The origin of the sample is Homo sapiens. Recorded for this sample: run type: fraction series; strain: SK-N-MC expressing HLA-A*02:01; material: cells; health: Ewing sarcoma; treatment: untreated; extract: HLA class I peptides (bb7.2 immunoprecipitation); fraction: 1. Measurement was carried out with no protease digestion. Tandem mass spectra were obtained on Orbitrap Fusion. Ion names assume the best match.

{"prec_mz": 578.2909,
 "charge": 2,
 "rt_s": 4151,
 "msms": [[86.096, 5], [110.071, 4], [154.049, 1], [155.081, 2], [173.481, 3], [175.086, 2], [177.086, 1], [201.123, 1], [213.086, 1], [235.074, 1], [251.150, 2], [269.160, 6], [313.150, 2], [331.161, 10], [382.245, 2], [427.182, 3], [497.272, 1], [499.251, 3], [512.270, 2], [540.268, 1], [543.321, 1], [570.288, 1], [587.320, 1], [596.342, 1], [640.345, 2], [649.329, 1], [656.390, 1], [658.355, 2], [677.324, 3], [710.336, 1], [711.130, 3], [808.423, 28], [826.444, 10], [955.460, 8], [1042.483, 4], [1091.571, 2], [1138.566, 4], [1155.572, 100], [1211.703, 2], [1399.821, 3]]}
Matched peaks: 86.096: Imm-L/I; 110.071: Imm-H; 201.123: b2; 251.150: y2-H2O; 269.160: y2; 382.245: y3; 427.182: int. PDVD; 497.272: y4; 540.268: int. PDVDL; 596.342: y5; 677.324: int. PDVDLH; 710.336: b7-CH4SO; 808.423: y7; 955.460: y8; 1042.483: y9; 1155.572: precursor
Likeliest peptide: ISM(+15.99)PDVDLHL [0.99]
Mods: oxidation on M3; Formula: C50H82N12O17S; Error: +2.7 ppm; From protein: Neuroblast differentiation-associated protein AHNAK (AHNAK, Q09666); Neutral mass: 1154.567 Da; Order taken from the database: P4-D5, H9-L10